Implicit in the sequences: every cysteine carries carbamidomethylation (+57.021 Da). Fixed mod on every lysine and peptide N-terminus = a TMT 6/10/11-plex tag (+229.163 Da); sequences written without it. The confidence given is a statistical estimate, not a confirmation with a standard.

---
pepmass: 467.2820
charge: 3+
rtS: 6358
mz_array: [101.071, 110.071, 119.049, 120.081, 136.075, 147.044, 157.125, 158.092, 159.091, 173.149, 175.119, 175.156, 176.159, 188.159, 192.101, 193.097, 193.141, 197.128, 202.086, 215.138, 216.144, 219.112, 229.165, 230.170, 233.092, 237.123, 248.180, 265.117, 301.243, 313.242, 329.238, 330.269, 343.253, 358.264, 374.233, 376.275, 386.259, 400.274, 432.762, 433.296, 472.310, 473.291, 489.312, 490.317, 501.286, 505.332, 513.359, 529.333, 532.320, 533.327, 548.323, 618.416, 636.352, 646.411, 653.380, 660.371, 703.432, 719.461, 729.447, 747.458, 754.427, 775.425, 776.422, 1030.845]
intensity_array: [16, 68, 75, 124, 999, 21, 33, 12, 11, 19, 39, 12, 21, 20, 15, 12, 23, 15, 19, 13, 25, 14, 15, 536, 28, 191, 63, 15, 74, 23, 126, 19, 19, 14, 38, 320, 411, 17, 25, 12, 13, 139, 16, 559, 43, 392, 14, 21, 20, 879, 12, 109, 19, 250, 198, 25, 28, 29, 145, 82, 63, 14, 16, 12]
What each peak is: 376.28: y1 +K | 490.32: y2 +N | 653.38: y3 +Y | 754.43: y4 +T | 329.24: b1 +V | 386.26: b2 +G | 533.33: b3 +F | 646.41: b4 +I | 747.46: b5 +T | 472.31: y2-H2O | 473.29: y2-NH3 | 636.35: y3-NH3 | 729.45: b5-H2O | 301.24: a1 | 358.26: a2 | 505.33: a3 | 618.42: a4 | 719.46: a5 | 197.13: internal-IT-H2O | 215.14: internal-IT | 237.12: internal-TY-CO | 265.12: internal-TY | 120.08: F immonium | 136.08: Y immonium | 230.17: tag ion
Candidates:
1. VGFITYNK [near certain]
Modified residues: only the fixed ones; Formula: C61[13C]8H108N12[15N]2O16; Mass error: -2.5 ppm; Explained intensity: 86%; Cleavages seen: 7 of 7; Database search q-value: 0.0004; Protein match: SEC24 homolog D, COPII coat complex component (Sec24d, Q6NXL1); Species: Mus musculus; Neutral mass: 1398.824 Da; Stretches of unproven order: none

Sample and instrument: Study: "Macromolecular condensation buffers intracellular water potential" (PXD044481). The analysed material came from Mus musculus. Sample details: material: primary lung fibroblasts; tmt channels: control, hypoosmotic, hyperosmotic, low temperature, high temperature (duplicates) mixed in one run. Cleaved with trypsin. These are HCD spectra acquired on Q Exactive.